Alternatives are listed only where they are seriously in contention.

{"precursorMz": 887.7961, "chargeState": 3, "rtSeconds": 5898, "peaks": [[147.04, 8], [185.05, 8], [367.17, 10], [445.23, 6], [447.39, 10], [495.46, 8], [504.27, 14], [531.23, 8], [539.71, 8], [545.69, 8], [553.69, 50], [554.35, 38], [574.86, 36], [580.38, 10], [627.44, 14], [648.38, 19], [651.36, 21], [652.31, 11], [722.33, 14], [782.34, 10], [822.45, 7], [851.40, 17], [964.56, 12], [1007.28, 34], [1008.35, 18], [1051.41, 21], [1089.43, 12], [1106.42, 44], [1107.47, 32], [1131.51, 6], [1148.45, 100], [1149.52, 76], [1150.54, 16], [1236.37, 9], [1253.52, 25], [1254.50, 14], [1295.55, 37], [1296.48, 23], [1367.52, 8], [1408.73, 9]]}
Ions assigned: 147.04 y1, 367.17 y3, 722.33 y7, 851.40 y8, 964.56 y9, 1051.41 y10, 1148.45 y11, 574.86 y11++, 1295.55 y12, 648.38 y12++, 1408.73 y13, 580.38 b6, 822.45 b9, 447.39 b10++, 1007.28 b11, 504.27 b11++, 1106.42 b12, 553.69 b12++, 1253.52 b13, 627.44 b13++, 1131.51 y11-NH3, 651.36 y6 or b7, 1008.35 b11 isotope, 1107.47 b12 isotope, 1149.52 y11 isotope, 1254.50 b13 isotope, 1296.48 y12 isotope
Peptide candidates:
- APNSPIAGNANVFIFPSLEAGNIGYK | 99%
Modifications: none
Calculated mass: 2660.3599 Da
Error: +2.5 ppm
Matched intensity: 82%
Cleavages seen: 14 of 25
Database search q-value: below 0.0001
Precursor neutral mass: 2660.366 Da

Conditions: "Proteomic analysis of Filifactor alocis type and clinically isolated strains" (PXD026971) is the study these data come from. This sample is of Filifactor alocis origin. Sample conditions: material: cells; medium: fastidious anaerobe agar; time: 3 days; extract: tryptic digest (PreOmics iST). The digest was prepared with trypsin. MS instrument: Orbitrap Fusion | fragmentation: HCD. Fragments were measured at unit resolution, so match them within 0.5 m/z.